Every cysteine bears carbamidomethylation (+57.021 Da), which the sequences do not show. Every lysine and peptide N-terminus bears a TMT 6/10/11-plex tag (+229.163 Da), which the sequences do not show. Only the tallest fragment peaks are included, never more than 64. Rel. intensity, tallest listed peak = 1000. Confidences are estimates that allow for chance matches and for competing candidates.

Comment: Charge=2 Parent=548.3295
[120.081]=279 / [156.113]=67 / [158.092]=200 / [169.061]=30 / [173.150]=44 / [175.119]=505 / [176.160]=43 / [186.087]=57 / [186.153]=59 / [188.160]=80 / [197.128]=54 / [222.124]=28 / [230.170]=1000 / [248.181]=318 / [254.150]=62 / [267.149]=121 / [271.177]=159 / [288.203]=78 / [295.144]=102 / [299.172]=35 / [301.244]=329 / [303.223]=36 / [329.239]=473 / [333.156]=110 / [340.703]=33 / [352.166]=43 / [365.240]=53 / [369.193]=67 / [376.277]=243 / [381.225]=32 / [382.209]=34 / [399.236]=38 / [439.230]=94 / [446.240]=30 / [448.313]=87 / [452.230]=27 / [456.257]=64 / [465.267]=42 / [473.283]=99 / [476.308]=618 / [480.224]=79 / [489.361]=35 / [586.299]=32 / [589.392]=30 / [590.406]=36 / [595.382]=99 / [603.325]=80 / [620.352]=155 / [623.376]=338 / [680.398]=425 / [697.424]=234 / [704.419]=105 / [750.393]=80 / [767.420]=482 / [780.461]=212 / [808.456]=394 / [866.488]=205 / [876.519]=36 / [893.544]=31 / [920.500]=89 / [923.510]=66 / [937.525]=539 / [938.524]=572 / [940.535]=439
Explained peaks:
175.119	y1 +R
288.203	y2 +L
473.283	y4 +GQ
620.352	y5 +F
767.420	y6 +F
329.239	b1 +V
476.308	b2 +F
623.376	b3 +F
680.398	b4 +G
808.456	b5 +Q
158.092	y1-NH3
271.177	y2-NH3
399.236	y3-NH3
456.257	y4-NH3
603.325	y5-NH3
750.393	y6-NH3
301.244	a1
448.313	a2
595.382	a3
780.461	a5
186.087	internal-GQ
267.149	internal-FF-CO
295.144	internal-FF
299.172	internal-GQL
333.156	internal-FGQ
352.166	internal-FFG
446.240	internal-FGQL
480.224	internal-FFGQ
120.081	imm(F)
230.170	whole tag
Possible sequences:
1. VFFGQLR - secure
Molecular formula: C50[13C]4H83N12[15N]O11
Theoretical neutral mass: 1094.6440 Da
From protein: E3 ubiquitin-protein ligase synoviolin (Syvn1, A6HZC0)
Residues: 64-70
Protein's organism: Rattus norvegicus
Order not fixed by the main ion series: none

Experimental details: Species of origin: Rattus norvegicus. The sample: material: whole brain. The protease used was trypsin. Note that the data were acquired on Orbitrap Fusion with HCD fragmentation.